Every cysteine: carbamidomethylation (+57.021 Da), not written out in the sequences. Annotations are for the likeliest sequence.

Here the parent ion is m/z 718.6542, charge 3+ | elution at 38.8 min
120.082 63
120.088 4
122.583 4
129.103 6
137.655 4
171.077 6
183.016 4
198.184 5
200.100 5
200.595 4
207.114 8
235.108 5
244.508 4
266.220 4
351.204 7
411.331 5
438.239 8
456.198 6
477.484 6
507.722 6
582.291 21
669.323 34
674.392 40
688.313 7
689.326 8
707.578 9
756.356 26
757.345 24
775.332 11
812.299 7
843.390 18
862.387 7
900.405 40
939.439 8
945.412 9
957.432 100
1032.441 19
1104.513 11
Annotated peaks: {"y3+": 351.204, "y4+": 438.239, "y6+": 582.291, "y7+": 669.323, "y8+": 756.356, "y9+": 843.390, "y10+": 900.405, "y11+": 957.432, "y12+": 1104.513, "b7+": 688.313, "b8+": 775.332, "b9+": 862.387, "y1-H2O+": 129.103, "y11-H2O+": 939.439, "b10-H2O+": 945.412, "b11-H2O+": 1032.441, "internal FS-CO": 207.114, "internal FS": 235.108, "immonium F": 120.082}
Proposed peptides:
1. GGSHTTFSSTSFGGSSSGSSGFK (prob. 99%)
Mods: none
Monoisotopic mass: 2152.9298 Da
Precursor mass error: +5.1 ppm
Backbone bonds with an ion: 12 of 22
Precursor neutral mass: 2152.941 Da
Order not shown by the fragments: G1-F7, T10-S11, G18-S19, G21-K23

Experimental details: Sample source (organism): Homo sapiens. The fragmentation method was HCD.